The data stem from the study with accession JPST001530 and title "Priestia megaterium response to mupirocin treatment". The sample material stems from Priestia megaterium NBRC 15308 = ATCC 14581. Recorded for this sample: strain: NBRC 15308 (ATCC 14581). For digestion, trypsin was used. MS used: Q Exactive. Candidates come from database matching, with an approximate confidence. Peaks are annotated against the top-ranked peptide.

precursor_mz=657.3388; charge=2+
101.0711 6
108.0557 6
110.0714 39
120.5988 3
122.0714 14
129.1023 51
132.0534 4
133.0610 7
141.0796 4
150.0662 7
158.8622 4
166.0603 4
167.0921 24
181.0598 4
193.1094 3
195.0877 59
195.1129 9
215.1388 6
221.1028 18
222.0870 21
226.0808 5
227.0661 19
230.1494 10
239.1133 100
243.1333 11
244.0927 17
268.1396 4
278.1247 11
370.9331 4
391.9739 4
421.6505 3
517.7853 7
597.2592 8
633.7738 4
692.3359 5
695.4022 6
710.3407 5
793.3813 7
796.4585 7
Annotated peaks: 101.0711 (imm. Q), 110.0714 (imm. H), 133.0610 (y(1)), 215.1388 (int. LT), 221.1028 (b(2)-H2O), 230.1494 (int. TK), 239.1133 (b(2)), 243.1333 (int. IE), 244.0927 (y(2)-H2O), 517.7853 (b(9)-H2O^2+), 597.2592 (b(5)), 692.3359 (b(6)-H2O), 710.3407 (b(6)), 793.3813 (b(7)-H2O)
Potential peptides: {"THTEQLTKIEN": "high, 90%"}
Modifications: none | Precursor mass error: +0.6 ppm | Bonds covered: 4 of 10 | Source protein: Malic enzyme, NAD binding domain protein (BG04_24, A0A0B6ADQ4) | Residues: 400-410 | Protein's organism: Priestia megaterium | Neutral mass: 1312.663 Da | Residues whose order the peaks leave open: T1-H2, T3-Q5, T7-E10